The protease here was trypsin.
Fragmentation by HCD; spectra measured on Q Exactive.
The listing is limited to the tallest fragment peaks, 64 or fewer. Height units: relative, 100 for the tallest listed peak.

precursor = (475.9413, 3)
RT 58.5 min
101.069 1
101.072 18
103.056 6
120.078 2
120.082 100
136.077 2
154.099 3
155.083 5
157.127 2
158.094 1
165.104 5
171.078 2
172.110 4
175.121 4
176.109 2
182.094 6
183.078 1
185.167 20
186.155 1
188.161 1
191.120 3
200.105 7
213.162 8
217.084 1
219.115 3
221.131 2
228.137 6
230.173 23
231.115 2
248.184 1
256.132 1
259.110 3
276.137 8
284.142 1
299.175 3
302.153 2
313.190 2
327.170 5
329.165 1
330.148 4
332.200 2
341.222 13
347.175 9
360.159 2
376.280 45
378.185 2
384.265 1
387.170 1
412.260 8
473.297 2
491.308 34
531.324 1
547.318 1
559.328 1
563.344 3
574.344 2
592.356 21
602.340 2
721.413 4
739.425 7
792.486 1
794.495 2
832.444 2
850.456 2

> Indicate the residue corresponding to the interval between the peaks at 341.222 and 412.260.
Between the peaks lies a gap of 71.038, matching alanine (A), for which the residue mass is 71.037.

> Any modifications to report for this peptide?
Reportable modification: yes; a TMT 6/10/11-plex tag on K10.

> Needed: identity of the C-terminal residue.
Residue: lysine (K).

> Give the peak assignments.
immonium Q 101.072 | immonium F 120.082 | QA-CO internal 172.110 | a2 185.167 | AF-CO internal 191.120 | QA internal 200.105 | b2 213.162 | TD internal 217.084 | AF internal 219.115 | VQ internal 228.137 | tag ion 230.173 | FQ internal 276.137 | VQA internal 299.175 | b3 341.222 | QAF internal 347.175 | y1 376.280 | a4 384.265 | b4 412.260 | y2-H2O 473.297 | y2 491.308 | b5 559.328 | y3-H2O 574.344 | y3 592.356 | y4-H2O 721.413 | y4 739.425 | y5-NH3 850.456

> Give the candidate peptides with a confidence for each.
LVQAFQFTDK[TMT6plex] [high, 99%]